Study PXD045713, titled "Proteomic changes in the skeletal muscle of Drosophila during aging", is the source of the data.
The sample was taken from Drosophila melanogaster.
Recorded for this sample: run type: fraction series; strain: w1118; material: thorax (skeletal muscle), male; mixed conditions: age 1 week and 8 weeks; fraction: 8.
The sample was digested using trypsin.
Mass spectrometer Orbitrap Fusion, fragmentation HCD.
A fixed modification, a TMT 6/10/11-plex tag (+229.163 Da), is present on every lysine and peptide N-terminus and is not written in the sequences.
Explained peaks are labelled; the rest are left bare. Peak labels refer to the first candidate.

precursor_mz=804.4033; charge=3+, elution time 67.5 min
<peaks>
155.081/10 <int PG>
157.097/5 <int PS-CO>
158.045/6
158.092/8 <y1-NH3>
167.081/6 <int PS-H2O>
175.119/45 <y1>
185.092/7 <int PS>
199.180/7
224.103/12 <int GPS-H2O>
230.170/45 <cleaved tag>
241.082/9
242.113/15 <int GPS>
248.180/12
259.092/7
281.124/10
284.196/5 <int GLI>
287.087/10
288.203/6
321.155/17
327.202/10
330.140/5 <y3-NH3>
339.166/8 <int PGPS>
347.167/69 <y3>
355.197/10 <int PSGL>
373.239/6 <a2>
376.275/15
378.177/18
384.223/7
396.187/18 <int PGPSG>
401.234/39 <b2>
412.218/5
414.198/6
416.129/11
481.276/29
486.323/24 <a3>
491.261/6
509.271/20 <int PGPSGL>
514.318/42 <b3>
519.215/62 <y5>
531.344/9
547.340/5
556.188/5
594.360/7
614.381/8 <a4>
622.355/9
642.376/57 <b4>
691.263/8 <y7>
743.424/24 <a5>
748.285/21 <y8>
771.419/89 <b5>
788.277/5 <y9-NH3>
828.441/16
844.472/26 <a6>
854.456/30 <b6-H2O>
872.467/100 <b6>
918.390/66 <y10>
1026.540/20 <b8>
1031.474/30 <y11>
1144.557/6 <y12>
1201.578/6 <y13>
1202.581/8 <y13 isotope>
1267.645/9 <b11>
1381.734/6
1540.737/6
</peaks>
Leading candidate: GNIQETPGPSGLIIGGGDGDGDR
Estimated probability: 0.99
Competing matches: none found
Mods: only the fixed ones
Explained intensity: 79%
Backbone bonds with an ion: 15 of 22
Organism: Drosophila melanogaster
Stretches of unproven order: G1-N2, P7-G8, P9-S10, I14-G15, G17-D18, G19-D20, G21-D22